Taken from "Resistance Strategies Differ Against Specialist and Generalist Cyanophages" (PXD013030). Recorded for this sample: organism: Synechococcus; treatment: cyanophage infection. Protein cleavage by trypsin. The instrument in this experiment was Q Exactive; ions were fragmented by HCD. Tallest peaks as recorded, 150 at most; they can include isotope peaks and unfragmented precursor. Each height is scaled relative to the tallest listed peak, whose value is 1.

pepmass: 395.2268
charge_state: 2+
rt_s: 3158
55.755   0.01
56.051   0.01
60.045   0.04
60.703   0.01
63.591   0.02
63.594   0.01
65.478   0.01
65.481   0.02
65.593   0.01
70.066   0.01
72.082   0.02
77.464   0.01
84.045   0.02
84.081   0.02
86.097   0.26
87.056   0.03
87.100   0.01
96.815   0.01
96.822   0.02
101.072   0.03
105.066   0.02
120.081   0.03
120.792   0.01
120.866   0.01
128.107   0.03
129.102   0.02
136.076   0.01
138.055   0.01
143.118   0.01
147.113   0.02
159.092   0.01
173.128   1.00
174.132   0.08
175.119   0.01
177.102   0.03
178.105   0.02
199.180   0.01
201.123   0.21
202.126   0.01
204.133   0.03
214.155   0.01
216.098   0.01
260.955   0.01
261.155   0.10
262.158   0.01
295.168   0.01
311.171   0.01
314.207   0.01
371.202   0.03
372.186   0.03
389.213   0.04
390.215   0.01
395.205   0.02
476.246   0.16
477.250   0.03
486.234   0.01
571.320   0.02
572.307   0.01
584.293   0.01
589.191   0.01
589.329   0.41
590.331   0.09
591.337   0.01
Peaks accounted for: 60.045 (a1), 84.045 (Imm-Q-NH3), 84.081 (Imm-K-NH3), 86.097 (Imm-L/I), 87.100 (Imm-L/I M+1), 101.072 (Imm-Q), 129.102 (y1-H2O), 147.113 (y1), 173.128 (a2), 174.132 (a2 M+1), 201.123 (b2), 202.126 (b2 M+1), 204.133 (y2), 216.098 (SQ internal), 261.155 (y3), 262.158 (y3 M+1), 295.168 (y6++), 314.207 (b3), 371.202 (y4-H2O), 372.186 (y4-NH3), 389.213 (y4), 390.215 (y4 M+1), 476.246 (y5), 477.250 (y5 M+1), 571.320 (y6-H2O), 572.307 (y6-NH3), 589.329 (y6), 590.331 (y6 M+1), 591.337 (y6 M+2)
Peptide call: SILSQGGK - high, 99%
Chemical formula: C33H60N10O12; Monoisotopic mass: 788.4392 Da; Matched intensity: 87%; Stretches of unproven order: S1-I2